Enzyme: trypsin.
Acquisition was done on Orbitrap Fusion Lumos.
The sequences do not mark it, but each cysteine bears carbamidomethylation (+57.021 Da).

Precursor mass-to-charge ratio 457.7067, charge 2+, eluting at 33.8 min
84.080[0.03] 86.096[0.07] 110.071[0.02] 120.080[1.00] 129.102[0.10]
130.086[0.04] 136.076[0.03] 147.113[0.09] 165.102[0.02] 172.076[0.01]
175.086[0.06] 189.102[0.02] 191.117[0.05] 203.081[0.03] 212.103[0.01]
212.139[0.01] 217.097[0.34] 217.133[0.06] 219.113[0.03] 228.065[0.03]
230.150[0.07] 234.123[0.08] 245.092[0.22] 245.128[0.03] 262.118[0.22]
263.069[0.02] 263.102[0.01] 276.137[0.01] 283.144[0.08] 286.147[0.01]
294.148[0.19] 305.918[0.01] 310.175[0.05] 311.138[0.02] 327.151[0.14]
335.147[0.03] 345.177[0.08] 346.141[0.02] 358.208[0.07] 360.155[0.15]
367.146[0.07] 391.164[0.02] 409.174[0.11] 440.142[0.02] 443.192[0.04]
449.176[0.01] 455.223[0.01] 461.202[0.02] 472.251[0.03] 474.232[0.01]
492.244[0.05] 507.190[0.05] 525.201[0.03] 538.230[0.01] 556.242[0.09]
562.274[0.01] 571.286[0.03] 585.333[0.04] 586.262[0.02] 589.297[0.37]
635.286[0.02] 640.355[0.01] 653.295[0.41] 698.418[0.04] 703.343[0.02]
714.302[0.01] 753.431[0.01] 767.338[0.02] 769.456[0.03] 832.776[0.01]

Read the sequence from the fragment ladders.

Precursor at m/z 457.7067 and 2+, hence neutral mass 913.399 Da.

Here is the y series, read from the C-terminus and starting from water plus a proton (19.018):
y1 147.113: +128.095 = K
y2 294.148: +147.035 = M(+15.99)
y3 409.174: +115.026 = D
y4 556.242: +147.068 = F
y5 653.295: +97.053 = P
y6 767.338: +114.043 = N
Subtracting the last y ion from MH+: 147.07 = F

The matched sequence, FNPFDM[+15.9949]K, has a theoretical mass of 913.400 Da.

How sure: 99%
What each peak is: 147.113 = y_1 +K, 294.148 = y_2 +M[+15.9949], 409.174 = y_3 +D, 556.242 = y_4 +F, 653.295 = y_5 +P, 327.151 = y_5²⁺, 767.338 = y_6 +N, 262.118 = b_2 +FN, 129.102 = y_1-H2O, 130.086 = y_1-NH3, 230.150 = y_2-CH4SO, 276.137 = y_2-H2O, 345.177 = y_3-CH4SO, 391.164 = y_3-H2O, 492.244 = y_4-CH4SO, 538.230 = y_4-H2O, 589.297 = y_5-CH4SO, 635.286 = y_5-H2O, 703.343 = y_6-CH4SO, 245.092 = b_2-NH3, 234.123 = a_2, 212.103 = internal NP, 217.133 = internal PF-CO, 245.128 = internal PF, 263.069 = internal DM[+15.9949], 263.102 = internal FD, 360.155 = internal PFD, 507.190 = internal PFDM[+15.9949], 84.080 = immonium K-NH3, 120.080 = immonium F